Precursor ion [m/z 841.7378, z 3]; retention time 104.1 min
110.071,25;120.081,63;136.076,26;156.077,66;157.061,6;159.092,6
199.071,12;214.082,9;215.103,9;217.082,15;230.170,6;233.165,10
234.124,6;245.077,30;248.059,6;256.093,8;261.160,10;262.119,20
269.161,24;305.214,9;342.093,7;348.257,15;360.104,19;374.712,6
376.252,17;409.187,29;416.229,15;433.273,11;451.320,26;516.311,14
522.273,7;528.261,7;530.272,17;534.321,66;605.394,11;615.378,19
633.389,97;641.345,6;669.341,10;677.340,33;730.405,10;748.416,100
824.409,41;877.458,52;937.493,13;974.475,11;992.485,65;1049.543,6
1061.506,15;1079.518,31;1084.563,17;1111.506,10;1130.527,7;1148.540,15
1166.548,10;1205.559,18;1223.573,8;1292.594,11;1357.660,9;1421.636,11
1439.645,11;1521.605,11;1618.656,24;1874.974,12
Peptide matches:
1. (+304.21)-AGTVDEDSSGSEFLFFNFLH - 99%
Mods: a TMTpro tag on the N-terminus; Calculated monoisotopic mass: 2522.1926 Da; Matched intensity: 85%; Backbone bonds with an ion: 18 of 19; Protein: Cadherin EGF LAG seven-pass G-type receptor 2 (Celsr2, Q9QYP2); Location: 2125-2144; Organism: Rattus norvegicus; Precursor neutral mass: 2522.192 Da; Order not fixed by the main ion series: S11-E12
Ion assignments: H immonium at 110.071, F immonium at 120.081, y1 at 156.077, internal SE-18 at 199.071, internal VD at 215.103, internal SE at 217.082, internal FL-28 at 233.165, internal FN-28 at 234.124, internal DE at 245.077, internal FL at 261.160, internal FN at 262.119, y2 at 269.161, whole tag at 305.214, internal DED-18 at 342.093, a1 at 348.257, internal DED at 360.104, b1 at 376.252, internal FFN at 409.187, y3 at 416.229, b2 at 433.273, b3-18 at 516.311, internal LFFN at 522.273, y4 at 530.272, b3 at 534.321, a4 at 605.394, b4-18 at 615.378, b4 at 633.389, y5 at 677.340, b5-18 at 730.405, b5 at 748.416, y6 at 824.409, b6 at 877.458, y7 at 937.493, b7-18 at 974.475, b7 at 992.485, b8-18 at 1061.506, b8 at 1079.518, y8 at 1084.563, b9-18 at 1148.540, b9 at 1166.548, b10-18 at 1205.559, b10 at 1223.573, b11-18 at 1292.594, y11 at 1357.660, b12-18 at 1421.636, b12 at 1439.645

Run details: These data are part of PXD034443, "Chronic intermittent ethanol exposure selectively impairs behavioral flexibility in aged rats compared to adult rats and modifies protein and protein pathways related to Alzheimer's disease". Organism: Rattus norvegicus. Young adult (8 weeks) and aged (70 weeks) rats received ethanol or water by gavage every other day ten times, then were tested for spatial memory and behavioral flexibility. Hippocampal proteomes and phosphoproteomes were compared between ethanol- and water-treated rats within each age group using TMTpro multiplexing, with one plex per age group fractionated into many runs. Recorded for this sample: material: hippocampus; time: aged (70 weeks old at start); tmt mix: ethanol gavage and water gavage rats; fraction: 1. Protein digestion was performed with trypsin. Analysis was carried out on Q Exactive HF.